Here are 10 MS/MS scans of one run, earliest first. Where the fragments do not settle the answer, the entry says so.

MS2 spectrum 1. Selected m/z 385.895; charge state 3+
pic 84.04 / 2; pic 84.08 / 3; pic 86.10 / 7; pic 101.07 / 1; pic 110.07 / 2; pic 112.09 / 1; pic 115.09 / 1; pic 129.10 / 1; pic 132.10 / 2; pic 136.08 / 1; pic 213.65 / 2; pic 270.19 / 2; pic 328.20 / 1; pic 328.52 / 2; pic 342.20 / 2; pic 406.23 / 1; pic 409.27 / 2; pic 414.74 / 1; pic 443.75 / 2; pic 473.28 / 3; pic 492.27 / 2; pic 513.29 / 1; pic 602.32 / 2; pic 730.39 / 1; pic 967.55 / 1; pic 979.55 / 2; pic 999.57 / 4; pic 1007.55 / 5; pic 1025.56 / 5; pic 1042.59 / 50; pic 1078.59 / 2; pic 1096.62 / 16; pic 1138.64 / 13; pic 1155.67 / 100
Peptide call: none found

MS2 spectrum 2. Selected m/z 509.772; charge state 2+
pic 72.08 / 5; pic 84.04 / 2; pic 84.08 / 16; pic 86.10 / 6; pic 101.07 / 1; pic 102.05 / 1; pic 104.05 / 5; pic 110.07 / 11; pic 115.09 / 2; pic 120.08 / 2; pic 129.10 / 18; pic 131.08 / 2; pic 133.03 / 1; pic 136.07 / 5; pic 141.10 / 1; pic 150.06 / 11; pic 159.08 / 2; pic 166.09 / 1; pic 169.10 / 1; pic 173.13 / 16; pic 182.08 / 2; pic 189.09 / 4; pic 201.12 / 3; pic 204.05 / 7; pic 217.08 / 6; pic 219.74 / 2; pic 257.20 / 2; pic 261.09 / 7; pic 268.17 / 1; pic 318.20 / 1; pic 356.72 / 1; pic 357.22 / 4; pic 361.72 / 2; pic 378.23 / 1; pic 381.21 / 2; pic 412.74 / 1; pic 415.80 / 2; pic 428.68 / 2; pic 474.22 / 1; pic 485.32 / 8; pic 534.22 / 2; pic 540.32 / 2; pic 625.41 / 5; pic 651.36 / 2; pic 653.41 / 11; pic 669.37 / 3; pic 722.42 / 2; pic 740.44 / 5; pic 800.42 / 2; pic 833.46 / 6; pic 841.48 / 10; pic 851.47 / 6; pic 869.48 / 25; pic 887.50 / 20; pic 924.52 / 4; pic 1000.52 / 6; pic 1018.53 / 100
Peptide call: SIRKPASEM (0.99)
Mods: none
Identified fragments: 84.04 Imm-E-H2O | 84.08 Imm-K-NH3 | 86.10 Imm-L/I | 102.05 Imm-E | 104.05 Imm-M | 150.06 y1 | 173.13 a2 | 201.12 b2 | 261.09 y2-H2O | 318.20 b6-H2O++ | 357.22 b3 | 361.72 b7-H2O++ | 485.32 b4 | 534.22 y5 | 625.41 a6 | 653.41 b6 | 722.42 b7-H2O | 740.44 b7 | 800.42 y7-H2O | 841.48 a8 | 851.47 b8-H2O | 869.48 b8 | 1018.53 parent

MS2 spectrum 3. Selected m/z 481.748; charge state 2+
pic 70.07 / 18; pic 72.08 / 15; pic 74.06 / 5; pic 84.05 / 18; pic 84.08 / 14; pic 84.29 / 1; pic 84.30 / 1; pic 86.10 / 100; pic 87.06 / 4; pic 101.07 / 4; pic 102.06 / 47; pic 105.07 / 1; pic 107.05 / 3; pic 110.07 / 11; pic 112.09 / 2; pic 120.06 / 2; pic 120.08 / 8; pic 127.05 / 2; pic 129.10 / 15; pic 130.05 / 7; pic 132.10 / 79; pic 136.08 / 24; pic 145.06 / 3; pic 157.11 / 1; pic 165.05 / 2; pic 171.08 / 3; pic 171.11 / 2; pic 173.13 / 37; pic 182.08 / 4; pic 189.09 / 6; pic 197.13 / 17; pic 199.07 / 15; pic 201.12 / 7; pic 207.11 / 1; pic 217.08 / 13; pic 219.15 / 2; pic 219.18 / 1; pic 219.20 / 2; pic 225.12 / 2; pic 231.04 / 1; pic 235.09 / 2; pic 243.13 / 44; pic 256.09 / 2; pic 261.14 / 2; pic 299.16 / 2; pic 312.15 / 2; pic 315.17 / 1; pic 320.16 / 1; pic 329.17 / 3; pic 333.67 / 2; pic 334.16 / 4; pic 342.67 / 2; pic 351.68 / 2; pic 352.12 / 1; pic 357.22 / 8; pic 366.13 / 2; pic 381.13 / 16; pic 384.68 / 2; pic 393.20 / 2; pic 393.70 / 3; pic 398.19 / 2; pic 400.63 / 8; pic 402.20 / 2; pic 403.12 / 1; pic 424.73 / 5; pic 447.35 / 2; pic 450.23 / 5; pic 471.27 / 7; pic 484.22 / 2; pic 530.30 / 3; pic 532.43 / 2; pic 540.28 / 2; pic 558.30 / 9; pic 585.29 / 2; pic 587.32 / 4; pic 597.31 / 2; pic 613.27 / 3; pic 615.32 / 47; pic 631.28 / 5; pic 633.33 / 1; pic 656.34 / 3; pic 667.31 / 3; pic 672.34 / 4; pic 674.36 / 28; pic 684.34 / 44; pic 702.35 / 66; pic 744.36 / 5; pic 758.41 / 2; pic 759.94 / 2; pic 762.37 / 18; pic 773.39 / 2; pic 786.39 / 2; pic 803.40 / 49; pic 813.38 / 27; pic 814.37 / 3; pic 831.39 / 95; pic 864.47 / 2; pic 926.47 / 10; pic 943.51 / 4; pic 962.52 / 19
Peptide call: ISRNSGSEL (0.99)
Mods: none
Identified fragments: 84.05 Imm-E-H2O | 86.10 Imm-L/I | 87.06 Imm-N | 102.06 Imm-E | 112.09 Imm-R-NH3 | 127.05 internal SG-H2O | 132.10 y1 | 145.06 internal SG | 173.13 a2 | 189.09 internal SE-CO | 199.07 internal SE-H2O | 201.12 b2 | 217.08 internal SE | 243.13 y2-H2O | 261.14 y2 | 299.16 b6-H2O++ | 342.67 b7-H2O++ | 351.68 b7++ | 357.22 b3 | 471.27 b4 | 530.30 a5 | 558.30 b5 | 587.32 a6 | 597.31 b6-H2O | 615.32 b6 | 674.36 a7 | 684.34 b7-H2O | 702.35 b7 | 744.36 y7-H2O | 762.37 y7 | 803.40 a8 | 813.38 b8-H2O | 814.37 b8-NH3 | 831.39 b8

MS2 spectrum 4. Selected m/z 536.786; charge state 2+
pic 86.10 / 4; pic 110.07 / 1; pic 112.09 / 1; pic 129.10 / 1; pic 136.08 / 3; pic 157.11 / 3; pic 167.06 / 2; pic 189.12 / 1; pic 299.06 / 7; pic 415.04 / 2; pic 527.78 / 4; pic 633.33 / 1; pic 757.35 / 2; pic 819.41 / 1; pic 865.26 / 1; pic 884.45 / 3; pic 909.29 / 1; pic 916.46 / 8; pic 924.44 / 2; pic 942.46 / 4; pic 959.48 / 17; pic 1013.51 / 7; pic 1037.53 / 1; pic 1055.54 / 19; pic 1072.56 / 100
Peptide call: RPWSNSRGL (0.90)
Mods: none
Identified fragments: 86.10 Imm-L/I | 112.09 Imm-R-NH3 | 189.12 y2 | 527.78 parent-H2O++ | 633.33 y6 | 819.41 y7 | 884.45 b7 | 916.46 y8 | 924.44 b8-NH3 | 1072.56 parent

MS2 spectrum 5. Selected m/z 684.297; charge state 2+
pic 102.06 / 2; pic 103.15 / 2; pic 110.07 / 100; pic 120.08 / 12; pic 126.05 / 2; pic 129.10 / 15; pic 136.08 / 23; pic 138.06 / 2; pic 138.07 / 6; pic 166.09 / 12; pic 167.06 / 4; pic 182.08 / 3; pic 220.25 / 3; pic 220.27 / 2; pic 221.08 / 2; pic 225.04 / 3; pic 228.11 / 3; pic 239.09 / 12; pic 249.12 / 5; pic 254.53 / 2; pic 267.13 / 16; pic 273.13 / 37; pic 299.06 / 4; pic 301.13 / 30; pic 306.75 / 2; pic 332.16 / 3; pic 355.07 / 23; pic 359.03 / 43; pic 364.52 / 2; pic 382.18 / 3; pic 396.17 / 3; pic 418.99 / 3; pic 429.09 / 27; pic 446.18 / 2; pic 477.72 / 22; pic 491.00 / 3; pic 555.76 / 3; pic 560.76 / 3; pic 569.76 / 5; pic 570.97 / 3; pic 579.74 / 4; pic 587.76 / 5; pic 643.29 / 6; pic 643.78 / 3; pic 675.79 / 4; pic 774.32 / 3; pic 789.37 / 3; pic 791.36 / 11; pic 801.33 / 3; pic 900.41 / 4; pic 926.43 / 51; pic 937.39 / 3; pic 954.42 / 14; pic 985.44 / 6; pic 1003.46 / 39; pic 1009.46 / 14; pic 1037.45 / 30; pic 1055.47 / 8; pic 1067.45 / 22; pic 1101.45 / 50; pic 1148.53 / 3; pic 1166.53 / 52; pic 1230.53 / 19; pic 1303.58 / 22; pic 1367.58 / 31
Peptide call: HYYRGNYM(+15.99)TF (0.99)
Mods: oxidation on M8
Identified fragments: 110.07 Imm-H | 120.08 Imm-F | 136.08 Imm-Y | 166.09 y1 | 249.12 y2-H2O | 267.13 y2 | 273.13 a2 | 301.13 b2 | 396.17 b6++ | 446.18 b3-H2O | 477.72 b7++ | 675.79 parent-NH3++ | 774.32 b6-NH3 | 791.36 b6 | 926.43 a7 | 937.39 b7-NH3 | 954.42 b7 | 1003.46 y8-CH4SO | 1067.45 y8 | 1101.45 b8 | 1166.53 y9-CH4SO | 1230.53 y9 | 1367.58 parent

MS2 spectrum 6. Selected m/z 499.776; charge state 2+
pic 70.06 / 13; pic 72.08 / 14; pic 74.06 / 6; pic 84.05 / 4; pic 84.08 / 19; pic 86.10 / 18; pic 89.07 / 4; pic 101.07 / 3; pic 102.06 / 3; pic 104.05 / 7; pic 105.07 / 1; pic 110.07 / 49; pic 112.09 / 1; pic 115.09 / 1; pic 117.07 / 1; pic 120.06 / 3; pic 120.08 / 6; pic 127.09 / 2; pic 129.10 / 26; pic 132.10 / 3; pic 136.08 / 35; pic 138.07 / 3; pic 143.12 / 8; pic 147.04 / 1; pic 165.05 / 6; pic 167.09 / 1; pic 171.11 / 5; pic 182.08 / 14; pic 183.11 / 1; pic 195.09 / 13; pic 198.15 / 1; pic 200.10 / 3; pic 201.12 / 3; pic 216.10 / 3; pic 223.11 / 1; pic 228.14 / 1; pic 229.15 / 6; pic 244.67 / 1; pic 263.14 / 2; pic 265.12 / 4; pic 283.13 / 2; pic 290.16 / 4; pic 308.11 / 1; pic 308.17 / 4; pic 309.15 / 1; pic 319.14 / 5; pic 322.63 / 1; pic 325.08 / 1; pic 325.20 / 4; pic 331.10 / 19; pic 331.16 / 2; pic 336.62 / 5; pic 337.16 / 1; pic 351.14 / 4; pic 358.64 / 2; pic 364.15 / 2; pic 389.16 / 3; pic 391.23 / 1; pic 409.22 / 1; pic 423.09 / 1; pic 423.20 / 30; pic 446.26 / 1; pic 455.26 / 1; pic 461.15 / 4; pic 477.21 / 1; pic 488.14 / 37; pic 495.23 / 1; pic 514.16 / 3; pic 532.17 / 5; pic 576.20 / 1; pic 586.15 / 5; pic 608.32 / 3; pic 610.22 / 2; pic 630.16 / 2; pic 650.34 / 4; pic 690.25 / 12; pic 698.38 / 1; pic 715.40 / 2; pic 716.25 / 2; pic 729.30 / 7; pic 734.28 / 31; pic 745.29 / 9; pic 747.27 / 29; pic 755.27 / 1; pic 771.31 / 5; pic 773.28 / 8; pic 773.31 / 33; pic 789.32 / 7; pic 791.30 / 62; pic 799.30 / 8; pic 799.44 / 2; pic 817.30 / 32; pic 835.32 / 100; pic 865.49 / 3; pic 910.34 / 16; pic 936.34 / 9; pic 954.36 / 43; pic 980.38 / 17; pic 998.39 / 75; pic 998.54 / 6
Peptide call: AQHSAIKML (0.90)
Mods: none
Identified fragments: 84.05 Imm-Q-NH3 | 84.08 Imm-K-NH3 | 86.10 Imm-L/I | 101.07 Imm-Q | 104.05 Imm-M | 110.07 Imm-H | 132.10 y1 | 200.10 b2 | 263.14 y2 | 337.16 b3 | 391.23 y3 | 455.26 y8-H2O++ | 477.21 b5-H2O | 495.23 b5 | 608.32 b6 | 799.44 y7 | 998.54 parent

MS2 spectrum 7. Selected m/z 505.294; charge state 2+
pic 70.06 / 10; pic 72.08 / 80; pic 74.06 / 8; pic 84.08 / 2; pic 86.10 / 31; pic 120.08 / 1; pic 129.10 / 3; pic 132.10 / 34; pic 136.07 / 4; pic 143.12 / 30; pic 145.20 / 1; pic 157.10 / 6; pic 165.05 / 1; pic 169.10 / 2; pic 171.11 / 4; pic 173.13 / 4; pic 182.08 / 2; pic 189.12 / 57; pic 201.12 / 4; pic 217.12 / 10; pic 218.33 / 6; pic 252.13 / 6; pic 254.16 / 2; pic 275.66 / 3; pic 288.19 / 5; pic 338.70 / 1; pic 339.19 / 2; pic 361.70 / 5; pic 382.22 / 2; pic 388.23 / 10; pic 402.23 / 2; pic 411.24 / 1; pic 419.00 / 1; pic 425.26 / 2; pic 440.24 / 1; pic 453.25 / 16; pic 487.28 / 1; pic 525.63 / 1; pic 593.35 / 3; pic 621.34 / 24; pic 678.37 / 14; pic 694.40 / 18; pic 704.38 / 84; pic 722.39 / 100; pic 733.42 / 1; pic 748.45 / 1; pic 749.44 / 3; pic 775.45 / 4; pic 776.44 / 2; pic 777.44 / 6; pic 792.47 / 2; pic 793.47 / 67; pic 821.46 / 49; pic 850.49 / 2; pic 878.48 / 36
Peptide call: RPQAPATVGL (0.99)
Mods: none
Identified fragments: 70.06 Imm-P | 72.08 Imm-V | 74.06 Imm-T | 86.10 Imm-L/I | 129.10 internal VG-CO | 132.10 y1 | 157.10 internal VG | 169.10 internal AP | 171.11 y2-H2O | 173.13 internal TV-CO | 189.12 y2 | 201.12 internal TV | 254.16 b2 | 275.66 b5++ | 288.19 y3 | 361.70 b7++ | 382.22 b3 | 402.23 b8-H2O++ | 411.24 b8++ | 425.26 a4 | 453.25 b4 | 593.35 a6 | 621.34 b6 | 694.40 a7 | 704.38 b7-H2O | 722.39 b7 | 793.47 a8 | 821.46 b8 | 850.49 a9 | 878.48 b9

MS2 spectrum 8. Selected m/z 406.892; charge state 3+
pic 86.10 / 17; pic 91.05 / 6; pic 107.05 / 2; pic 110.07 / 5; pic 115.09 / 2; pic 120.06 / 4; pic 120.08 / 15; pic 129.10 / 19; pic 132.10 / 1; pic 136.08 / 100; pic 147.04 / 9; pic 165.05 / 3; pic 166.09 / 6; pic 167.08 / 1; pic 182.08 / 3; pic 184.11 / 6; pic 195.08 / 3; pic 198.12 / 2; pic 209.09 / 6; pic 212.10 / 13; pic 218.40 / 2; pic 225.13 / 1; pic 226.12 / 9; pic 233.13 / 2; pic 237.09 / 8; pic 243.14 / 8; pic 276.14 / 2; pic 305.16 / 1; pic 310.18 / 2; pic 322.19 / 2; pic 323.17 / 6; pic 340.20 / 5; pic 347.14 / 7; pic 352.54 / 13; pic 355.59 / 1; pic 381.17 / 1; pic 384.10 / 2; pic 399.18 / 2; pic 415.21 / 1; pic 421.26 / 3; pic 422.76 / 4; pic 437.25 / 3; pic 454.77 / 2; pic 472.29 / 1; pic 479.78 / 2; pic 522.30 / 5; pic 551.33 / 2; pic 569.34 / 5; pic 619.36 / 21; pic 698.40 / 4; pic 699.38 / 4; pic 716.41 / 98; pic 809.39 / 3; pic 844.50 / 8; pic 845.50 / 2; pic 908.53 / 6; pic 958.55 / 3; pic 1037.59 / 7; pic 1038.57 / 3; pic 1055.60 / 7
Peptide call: YPNKPPTVRF (0.99)
Mods: none
Identified fragments: 120.08 Imm-F | 136.08 Imm-Y | 166.09 y1 | 184.11 internal PN-CO | 212.10 internal PN | 233.13 a2 | 243.14 internal NK | 305.16 y2-NH3 | 310.18 y5++ | 322.19 y2 | 340.20 internal PNK | 352.54 y9+++ | 421.26 y3 | 422.76 y7++ | 437.25 internal PNKP | 479.78 y8++ | 522.30 y4 | 551.33 internal PPTVR | 619.36 y5 | 698.40 y6-H2O | 699.38 y6-NH3 | 716.41 y6 | 844.50 y7 | 958.55 y8 | 1037.59 y9-H2O | 1038.57 y9-NH3 | 1055.60 y9

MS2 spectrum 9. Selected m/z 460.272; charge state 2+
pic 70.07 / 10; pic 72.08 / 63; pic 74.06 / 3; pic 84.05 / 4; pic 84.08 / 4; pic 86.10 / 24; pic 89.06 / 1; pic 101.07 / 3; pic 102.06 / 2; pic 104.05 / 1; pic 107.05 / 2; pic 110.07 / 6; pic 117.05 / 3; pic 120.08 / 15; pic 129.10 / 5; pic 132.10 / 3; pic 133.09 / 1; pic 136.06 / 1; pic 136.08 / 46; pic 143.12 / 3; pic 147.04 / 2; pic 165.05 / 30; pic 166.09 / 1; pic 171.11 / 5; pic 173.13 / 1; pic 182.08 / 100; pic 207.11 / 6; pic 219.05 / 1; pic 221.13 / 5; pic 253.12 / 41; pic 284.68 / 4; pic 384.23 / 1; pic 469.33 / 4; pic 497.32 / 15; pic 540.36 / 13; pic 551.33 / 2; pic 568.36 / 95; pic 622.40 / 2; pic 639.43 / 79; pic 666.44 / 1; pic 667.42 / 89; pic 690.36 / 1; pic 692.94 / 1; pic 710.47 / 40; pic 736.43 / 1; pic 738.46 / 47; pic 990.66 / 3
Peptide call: RLGGIAVAY (0.99)
Mods: none
Identified fragments: 72.08 Imm-V | 86.10 Imm-L/I | 136.08 Imm-Y | 143.12 internal LG-CO | 171.11 internal LG | 182.08 y1 | 253.12 y2 | 284.68 b6++ | 384.23 b4 | 469.33 a5 | 497.32 b5 | 540.36 a6 | 551.33 b6-NH3 | 568.36 b6 | 639.43 a7 | 667.42 b7 | 710.47 a8 | 738.46 b8

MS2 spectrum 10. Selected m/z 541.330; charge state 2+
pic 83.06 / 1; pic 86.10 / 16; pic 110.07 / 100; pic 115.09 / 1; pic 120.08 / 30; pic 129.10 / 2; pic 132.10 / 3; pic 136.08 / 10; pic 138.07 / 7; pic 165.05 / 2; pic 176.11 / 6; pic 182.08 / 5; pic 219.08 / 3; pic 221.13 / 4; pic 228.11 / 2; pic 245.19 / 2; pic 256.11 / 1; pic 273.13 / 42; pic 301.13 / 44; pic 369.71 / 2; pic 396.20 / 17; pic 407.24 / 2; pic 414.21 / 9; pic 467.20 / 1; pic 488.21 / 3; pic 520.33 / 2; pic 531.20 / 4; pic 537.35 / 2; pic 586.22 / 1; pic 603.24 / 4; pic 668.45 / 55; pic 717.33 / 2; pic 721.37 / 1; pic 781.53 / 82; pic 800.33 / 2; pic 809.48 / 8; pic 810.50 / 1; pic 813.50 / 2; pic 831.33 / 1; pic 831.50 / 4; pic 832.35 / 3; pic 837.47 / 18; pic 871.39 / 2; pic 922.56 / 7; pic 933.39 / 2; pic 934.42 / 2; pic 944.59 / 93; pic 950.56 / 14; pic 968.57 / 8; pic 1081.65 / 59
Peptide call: HYIPRAVLL (0.99)
Mods: none
Identified fragments: 86.10 Imm-L/I | 110.07 Imm-H | 132.10 y1 | 136.08 Imm-Y | 245.19 y2 | 273.13 a2 | 301.13 b2 | 369.71 b6++ | 396.20 b3-H2O | 414.21 b3 | 537.35 internal PRAVL | 668.45 y6 | 781.53 y7 | 809.48 a7 | 837.47 b7 | 922.56 a8 | 944.59 y8 | 950.56 b8 | 1081.65 parent

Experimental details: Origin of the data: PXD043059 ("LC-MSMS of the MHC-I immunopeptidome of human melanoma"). The origin of the sample is Homo sapiens. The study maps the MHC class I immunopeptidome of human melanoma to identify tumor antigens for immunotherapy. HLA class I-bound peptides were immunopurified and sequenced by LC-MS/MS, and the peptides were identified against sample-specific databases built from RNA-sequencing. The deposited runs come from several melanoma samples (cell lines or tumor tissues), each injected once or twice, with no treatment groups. Recorded for this sample: extract: MHC class I immunoprecipitated peptides. Digestion protocol: none (no protease). The peptides were measured on orbitrap.